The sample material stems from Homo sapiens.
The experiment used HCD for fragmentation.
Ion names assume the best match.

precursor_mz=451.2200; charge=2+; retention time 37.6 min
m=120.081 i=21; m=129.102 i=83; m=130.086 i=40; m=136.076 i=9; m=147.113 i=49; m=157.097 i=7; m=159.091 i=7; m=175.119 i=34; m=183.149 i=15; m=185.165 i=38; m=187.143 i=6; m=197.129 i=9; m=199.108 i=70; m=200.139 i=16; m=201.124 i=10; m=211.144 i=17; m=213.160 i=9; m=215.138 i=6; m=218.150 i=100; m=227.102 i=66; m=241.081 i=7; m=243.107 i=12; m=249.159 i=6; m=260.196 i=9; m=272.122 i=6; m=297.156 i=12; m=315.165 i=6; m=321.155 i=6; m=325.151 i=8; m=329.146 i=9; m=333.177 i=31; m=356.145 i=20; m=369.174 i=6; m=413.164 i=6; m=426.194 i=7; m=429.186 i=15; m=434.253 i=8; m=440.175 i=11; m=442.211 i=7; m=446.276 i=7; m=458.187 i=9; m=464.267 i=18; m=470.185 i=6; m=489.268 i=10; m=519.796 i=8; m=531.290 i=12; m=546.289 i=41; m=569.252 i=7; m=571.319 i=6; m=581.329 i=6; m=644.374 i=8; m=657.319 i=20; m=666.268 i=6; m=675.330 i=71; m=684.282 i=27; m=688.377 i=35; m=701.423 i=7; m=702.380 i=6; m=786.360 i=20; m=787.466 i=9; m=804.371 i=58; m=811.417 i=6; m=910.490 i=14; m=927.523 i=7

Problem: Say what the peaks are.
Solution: 147.113 [y1+] | 218.150 [y2+] | 333.177 [y3+] | 489.268 [y5+] | 546.289 [y6+] | 675.330 [y7+] | 804.371 [y8+] | 227.102 [b2+] | 356.145 [b3+] | 413.164 [b4+] | 470.185 [b5+] | 569.252 [b6+] | 684.282 [b7+] | 129.102 [y1-H2O+] | 130.086 [y1-NH3+] | 200.139 [y2-H2O+] | 201.124 [y2-NH3+] | 315.165 [y3-H2O+] | 657.319 [y7-H2O+] | 786.360 [y8-H2O+] | 666.268 [b7-H2O+] | 199.108 [a2+] | 442.211 [precursor-H2O++] | 157.097 [internal-GV] | 272.122 [internal-GVD] | 329.146 [internal-GGVD]

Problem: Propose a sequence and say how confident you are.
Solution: PEEGGVDAK
Certainty: high, 90%

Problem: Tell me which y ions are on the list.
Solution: y1, y2, y3, y5, y6, y7 and y8.

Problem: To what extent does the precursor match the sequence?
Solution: Calc. m/z 451.2167, error +7.3 ppm.